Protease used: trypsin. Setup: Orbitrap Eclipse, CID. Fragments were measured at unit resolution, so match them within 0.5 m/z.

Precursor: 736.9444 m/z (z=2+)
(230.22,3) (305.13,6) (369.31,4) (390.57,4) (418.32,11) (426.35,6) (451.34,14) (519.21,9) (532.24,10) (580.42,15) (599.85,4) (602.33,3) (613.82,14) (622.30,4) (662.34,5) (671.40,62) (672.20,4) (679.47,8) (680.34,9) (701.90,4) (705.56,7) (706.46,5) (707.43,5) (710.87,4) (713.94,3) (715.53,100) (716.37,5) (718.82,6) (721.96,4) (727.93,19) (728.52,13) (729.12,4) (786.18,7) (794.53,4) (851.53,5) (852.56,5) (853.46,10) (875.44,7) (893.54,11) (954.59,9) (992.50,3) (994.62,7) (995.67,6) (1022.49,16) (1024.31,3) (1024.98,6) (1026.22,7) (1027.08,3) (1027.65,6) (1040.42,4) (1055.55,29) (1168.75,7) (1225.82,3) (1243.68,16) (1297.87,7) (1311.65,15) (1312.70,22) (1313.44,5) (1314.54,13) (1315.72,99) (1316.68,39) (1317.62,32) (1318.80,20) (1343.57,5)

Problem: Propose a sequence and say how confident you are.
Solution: [TMTpro]-LTTSSVEK[TMTpro]
Confidence: 0.99

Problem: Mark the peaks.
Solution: y7 1055.55, precursor-H2O^2 727.93, b7 1022.49, y2 580.42, y1 451.34, b6 893.54, b1 418.32, y5 853.46, b2 or y7-H2O^2 519.21, y6 954.59, y3 679.47, b6-H2O 875.44, a7 994.62, b4 707.43, y3-NH3 662.34, b5 794.53, b3-H2O 602.33

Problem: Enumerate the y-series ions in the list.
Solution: y1, y2, y3, y5, y6 and y7.

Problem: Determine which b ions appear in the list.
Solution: b1, b4, b5, b6 and b7.

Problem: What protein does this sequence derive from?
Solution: Microtubule-associated protein 1B (Map1b, P14873), residues 1847 to 1854.